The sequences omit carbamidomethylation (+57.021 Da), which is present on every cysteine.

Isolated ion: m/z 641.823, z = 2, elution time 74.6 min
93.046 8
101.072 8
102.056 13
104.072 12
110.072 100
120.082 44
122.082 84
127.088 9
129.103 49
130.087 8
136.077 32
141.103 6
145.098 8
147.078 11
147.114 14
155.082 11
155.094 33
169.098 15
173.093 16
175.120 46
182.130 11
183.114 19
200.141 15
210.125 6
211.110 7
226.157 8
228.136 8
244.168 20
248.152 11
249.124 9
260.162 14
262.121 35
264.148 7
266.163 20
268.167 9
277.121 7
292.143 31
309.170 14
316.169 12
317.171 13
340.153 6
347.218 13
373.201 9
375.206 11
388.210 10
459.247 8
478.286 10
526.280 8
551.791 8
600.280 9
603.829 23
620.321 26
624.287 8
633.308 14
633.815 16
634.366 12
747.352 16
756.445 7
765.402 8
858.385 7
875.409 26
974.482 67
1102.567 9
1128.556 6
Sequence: (+43.01)-HKVQFFYDR
Assignment confidence: more likely than not, 65%
Lower-ranked matches: HK(+43.01)VQFFYDR [less likely, 20%]; none of these [less likely, 15%]
The site of the modification is ambiguous.
Precursor neutral mass: 1281.631 Da
Fragment matches, taking the likeliest candidate:
  101.07 imm. Q
  110.07 imm. H
  120.08 imm. F
  136.08 imm. Y
  175.12 y1
  292.14 b2-NH3
  309.17 b2
  375.21 internal VQF
  551.79 y8^2
  600.28 y4
  633.31 prec-NH3^2
  633.82 prec-NH3^2 M+1
  747.35 y5
  858.39 y6-NH3
  875.41 y6
  974.48 y7
  1102.57 y8

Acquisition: The study's record names Ixodes scapularis and Oryctolagus cuniculus. The study identifies proteins forming the inner core layer of Ixodes scapularis attachment cement, aiming to find targets whose disruption would prevent tick feeding. Cement was isolated by laser-capture microdissection from cryosections of rabbit skin biopsies at sites where adult female ticks had been attached for 6 h or 24 h, and proteins were identified by LC-MS/MS, with unfed tick mouthparts used for comparison. The proteins were cleaved with trypsin. Acquisition instrument: Q Exactive HF.